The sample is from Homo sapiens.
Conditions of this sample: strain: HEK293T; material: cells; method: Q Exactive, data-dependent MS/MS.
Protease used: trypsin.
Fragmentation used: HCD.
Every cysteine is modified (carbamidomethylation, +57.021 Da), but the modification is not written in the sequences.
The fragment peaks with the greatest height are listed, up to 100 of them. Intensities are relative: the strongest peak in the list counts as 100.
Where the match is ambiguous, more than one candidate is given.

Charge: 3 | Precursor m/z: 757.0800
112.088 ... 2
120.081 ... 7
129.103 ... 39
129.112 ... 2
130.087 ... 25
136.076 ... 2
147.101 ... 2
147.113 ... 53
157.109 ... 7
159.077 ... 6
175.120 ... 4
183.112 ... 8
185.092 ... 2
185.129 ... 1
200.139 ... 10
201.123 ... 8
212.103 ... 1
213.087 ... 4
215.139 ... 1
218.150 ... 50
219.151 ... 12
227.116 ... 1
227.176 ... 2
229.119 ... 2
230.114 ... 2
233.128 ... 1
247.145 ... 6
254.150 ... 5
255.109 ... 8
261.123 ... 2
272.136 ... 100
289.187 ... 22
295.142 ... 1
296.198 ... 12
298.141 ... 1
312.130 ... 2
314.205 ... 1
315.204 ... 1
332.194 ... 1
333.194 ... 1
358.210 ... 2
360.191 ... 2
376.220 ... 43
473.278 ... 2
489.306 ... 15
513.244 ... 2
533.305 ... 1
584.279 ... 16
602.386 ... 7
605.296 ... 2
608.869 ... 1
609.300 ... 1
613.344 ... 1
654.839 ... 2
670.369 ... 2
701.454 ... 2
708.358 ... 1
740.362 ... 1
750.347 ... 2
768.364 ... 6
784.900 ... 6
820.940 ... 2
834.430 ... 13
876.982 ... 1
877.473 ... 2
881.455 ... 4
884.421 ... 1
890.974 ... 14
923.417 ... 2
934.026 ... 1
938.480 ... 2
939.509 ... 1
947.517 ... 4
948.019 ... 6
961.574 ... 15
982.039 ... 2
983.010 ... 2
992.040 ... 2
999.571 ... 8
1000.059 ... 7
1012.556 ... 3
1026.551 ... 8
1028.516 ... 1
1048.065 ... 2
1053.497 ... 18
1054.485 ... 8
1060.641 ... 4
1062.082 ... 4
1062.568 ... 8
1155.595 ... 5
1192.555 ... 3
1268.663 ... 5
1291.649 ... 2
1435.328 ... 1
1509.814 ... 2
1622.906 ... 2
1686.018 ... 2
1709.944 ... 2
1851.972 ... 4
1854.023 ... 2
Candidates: {"RDPGSAPSLGDRVPYVIISAAK": "99%"}
Modified residues: none
Formula: C100H165N29O31
Bond coverage: 16 of 21
Protein: DNA polymerase delta catalytic subunit (POLD1, P28340)
Taxon: Homo sapiens
Neutral mass: 2268.218 Da
Labelled peaks: 147.113 is y1 +K | 218.150 is y2 +A | 289.187 is y3 +A | 376.220 is y4 +S | 489.306 is y5 +I | 602.386 is y6 +I | 701.454 is y7 +V | 961.574 is y9 +PY | 1060.641 is y10 +V | 608.869 is y11++ +R | 272.136 is b2 +RD | 513.244 is b5 +PGS | 584.279 is b6 +A | 768.364 is b8 +PS | 881.455 is b9 +L | 938.480 is b10 +G | 1053.497 is b11 +D | 605.296 is b12++ +R | 654.839 is b13++ +V | 784.900 is b15++ +PY | 834.430 is b16++ +V | 890.974 is b17++ +I | 947.517 is b18++ +I | 1026.551 is b20++ +SA | 1062.082 is b21++ +A | 129.103 is y1-H2O | 130.087 is y1-NH3 | 200.139 is y2-H2O | 201.123 is y2-NH3 | 358.210 is y4-H2O | 1048.065 is y21-H2O++ | 255.109 is b2-NH3 | 750.347 is b8-H2O | 1291.649 is b13-NH3 | 129.112 is a1 | 159.077 is int(SA) | 185.092 is int(PS) | 212.103 is int(SAA-H2O) | 213.087 is int(DP) | 227.176 is int(II) | 230.114 is int(SAA) | 233.128 is int(PY-CO) | 261.123 is int(PY) | 296.198 is int(IIS-H2O) | 314.205 is int(IIS) | 360.191 is int(VPY) | 473.278 is int(PYVI) | 112.088 is imm R-NH3 | 136.076 is imm Y | 219.151 is y2 isotope | 948.019 is b18++ isotope